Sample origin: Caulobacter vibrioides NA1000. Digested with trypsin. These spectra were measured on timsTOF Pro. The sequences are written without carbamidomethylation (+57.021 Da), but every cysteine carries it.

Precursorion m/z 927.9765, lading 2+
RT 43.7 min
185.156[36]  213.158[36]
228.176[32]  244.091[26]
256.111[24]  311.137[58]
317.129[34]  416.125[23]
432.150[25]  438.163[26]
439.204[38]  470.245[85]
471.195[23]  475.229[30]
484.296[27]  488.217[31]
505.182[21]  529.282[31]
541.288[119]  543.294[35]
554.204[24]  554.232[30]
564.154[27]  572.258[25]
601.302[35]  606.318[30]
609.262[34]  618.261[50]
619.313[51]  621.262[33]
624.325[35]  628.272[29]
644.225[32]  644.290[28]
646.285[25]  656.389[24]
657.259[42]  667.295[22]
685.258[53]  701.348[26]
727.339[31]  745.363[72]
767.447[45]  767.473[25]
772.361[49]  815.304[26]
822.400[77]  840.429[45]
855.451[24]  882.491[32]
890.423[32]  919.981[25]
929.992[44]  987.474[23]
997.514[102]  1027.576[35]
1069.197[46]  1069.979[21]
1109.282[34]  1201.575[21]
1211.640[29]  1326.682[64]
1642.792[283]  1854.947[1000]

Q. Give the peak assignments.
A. 470.245 [y3]; 541.288 [y4]; 767.447 [y6]; 882.491 [y7]; 997.514 [y8]; 1211.640 [y10]; 606.318 [y10++]; 1326.682 [y11]; 772.361 [y13++]; 1642.792 [y14]; 213.158 [b2]; 529.282 [b5]; 745.363 [b7]; 1201.575 [b11]; 727.339 [b7-H2O]; 840.429 [b8-H2O]; 1854.947 [p]; 317.129 [internal VGC]

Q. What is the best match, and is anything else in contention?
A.
1. LVVGCDTIDDLLAWHK 0.99